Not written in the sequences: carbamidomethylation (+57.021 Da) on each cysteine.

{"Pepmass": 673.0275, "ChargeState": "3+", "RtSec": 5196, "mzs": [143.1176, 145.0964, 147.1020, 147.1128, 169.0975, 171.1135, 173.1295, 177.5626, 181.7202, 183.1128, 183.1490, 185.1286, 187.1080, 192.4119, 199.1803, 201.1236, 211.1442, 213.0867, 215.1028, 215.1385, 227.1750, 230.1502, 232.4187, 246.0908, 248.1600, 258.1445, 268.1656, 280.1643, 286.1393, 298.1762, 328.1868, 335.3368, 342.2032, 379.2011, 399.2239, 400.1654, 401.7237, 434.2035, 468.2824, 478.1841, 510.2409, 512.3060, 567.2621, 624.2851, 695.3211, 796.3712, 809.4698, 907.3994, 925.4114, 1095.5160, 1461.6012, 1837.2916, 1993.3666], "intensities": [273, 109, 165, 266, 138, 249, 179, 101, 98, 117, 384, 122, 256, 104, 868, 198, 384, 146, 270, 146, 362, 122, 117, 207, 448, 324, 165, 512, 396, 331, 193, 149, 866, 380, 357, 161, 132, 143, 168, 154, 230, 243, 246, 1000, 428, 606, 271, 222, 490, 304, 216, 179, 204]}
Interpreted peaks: y1 (147.11), y2 (248.16), y3 (379.20), y4 (510.24), y5 (567.26), y6 (624.29), y7 (695.32), y8 (796.37), y9 (925.41), y11 (1095.52), b2 (227.18), b3 (342.20), b5 (512.31), b8 (809.47), y2-H2O (230.15), y9-H2O (907.40), a2 (199.18), internal-VA-CO (143.12), internal-AP (169.10), internal-VA (171.11), internal-LS-CO (173.13), internal-LS-H2O (183.11), internal-PL-CO (183.15), internal-DV-CO (187.11), internal-LS (201.12), internal-PL (211.14), internal-DV (215.10), internal-GGM (246.09), internal-SLG (258.14), internal-VAP (268.17), internal-PLS-H2O (280.16), internal-DVA (286.14), internal-PLS (298.18), internal-LDV (328.19), internal-LDVA (399.22), internal-PLSLG (468.28)
Proposed peptide: LLDVAPLSLGIETAGGMMTK
Conf.: 99%
Modifications: none; Share of listed intensity explained: 84%; Bonds covered: 14 of 19; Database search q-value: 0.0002; From protein: Heat shock 70 kDa protein (MMYC01_202034, A0A175WDC7); Residues: 382-401; Observed mass: 2016.061 Da; Termini: one end was not made by the enzyme

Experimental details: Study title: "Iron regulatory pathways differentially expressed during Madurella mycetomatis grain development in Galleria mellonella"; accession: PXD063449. The sample was sourced from Madurella mycetomatis. The sample: strain: MM55; material: mycelia; treatment: iron limitation; time: 7 days; medium: iron-deplete yeast nitrogen base with glucose and glutamine, pH 6.5; extract: SDS lysate, FASP tryptic digest. The digesting enzyme was trypsin. Spectra were acquired by HCD fragmentation; the instrument was Q Exactive.